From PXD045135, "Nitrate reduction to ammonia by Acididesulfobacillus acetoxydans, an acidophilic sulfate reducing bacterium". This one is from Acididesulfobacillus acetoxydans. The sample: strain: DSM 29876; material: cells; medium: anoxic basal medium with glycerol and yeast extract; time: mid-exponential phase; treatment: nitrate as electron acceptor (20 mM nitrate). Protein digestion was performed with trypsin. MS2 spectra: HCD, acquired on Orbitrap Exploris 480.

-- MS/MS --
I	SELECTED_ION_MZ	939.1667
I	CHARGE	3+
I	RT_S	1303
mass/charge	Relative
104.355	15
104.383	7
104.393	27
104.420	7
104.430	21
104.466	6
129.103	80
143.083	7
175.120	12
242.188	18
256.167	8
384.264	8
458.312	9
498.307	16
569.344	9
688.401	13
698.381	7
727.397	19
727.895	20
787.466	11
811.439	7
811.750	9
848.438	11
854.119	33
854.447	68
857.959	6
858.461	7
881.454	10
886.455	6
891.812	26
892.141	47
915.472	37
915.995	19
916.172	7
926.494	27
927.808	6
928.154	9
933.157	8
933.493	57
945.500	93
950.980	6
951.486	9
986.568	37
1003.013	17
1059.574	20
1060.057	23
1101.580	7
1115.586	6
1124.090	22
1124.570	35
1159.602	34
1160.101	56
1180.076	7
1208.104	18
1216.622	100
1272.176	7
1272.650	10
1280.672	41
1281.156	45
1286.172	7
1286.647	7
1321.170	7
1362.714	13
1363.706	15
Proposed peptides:
1. AAIKNAEIDKRQDFNDAQVTEVLAR | 0.99
Calculated monoisotopic mass: 2814.4624 Da; Precursor mass error: +5.6 ppm; Intensity explained: 71%; Bond coverage: 17 of 24; Taxon: Acididesulfobacillus acetoxydans
Assigned peaks:
  143.083 b2
  175.120 y1
  242.188 internal IK
  256.167 b3
  384.264 b4
  458.312 y4
  498.307 b5
  569.344 b6
  688.401 y6
  698.381 b7
  727.397 b13^2
  727.895 b13^2 iso1
  787.466 y7
  854.119 y22^3
  854.447 y22^3 iso1
  857.959 b15^2
  858.461 b15^2 iso1
  881.454 y15^2
  891.812 y23^3
  892.141 y23^3 iso1
  915.472 b16^2
  926.494 b9
  933.157 precursor-18^3
  933.493 precursor-17^3
  945.500 y16^2
  950.980 b17^2
  951.486 b17^2 iso1
  986.568 y9
  1003.013 y17^2
  1059.574 y18^2
  1101.580 y10
  1124.090 y19^2
  1159.602 y20^2
  1160.101 y20^2 iso1
  1208.104 y21-17^2
  1216.622 y21^2
  1280.672 y22^2
  1362.714 y12
  1363.706 y24-18^2